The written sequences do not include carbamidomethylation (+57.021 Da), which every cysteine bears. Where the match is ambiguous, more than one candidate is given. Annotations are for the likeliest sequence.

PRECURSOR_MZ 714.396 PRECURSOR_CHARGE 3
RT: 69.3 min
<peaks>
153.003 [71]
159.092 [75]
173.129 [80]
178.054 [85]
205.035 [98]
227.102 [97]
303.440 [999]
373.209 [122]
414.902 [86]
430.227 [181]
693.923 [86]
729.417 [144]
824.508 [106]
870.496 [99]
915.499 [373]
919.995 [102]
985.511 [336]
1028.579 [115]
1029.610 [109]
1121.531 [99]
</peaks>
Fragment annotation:
m/z 915.50: y8
m/z 985.51: b8
m/z 430.23: y4
m/z 729.42: y7
m/z 373.21: y3
m/z 1028.58: y9
m/z 870.50: b7
m/z 227.10: internal PE
m/z 159.09: Imm-W
Leading candidate: FRPEINLDKLWSLVGPEK
Certainty: fairly confident
Runners-up: none
Modifications: none | Elemental formula: C100H157N25O27 | Cleavages seen: 7 of 17 | Precursor neutral mass: 2140.166 Da | Order not shown by the fragments: F1-L7, S12-V14, P16-K18

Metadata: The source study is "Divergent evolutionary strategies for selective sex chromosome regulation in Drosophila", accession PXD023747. Taxon: Drosophila virilis. Protease for the digest: trypsin. These are HCD spectra acquired on Q Exactive HF.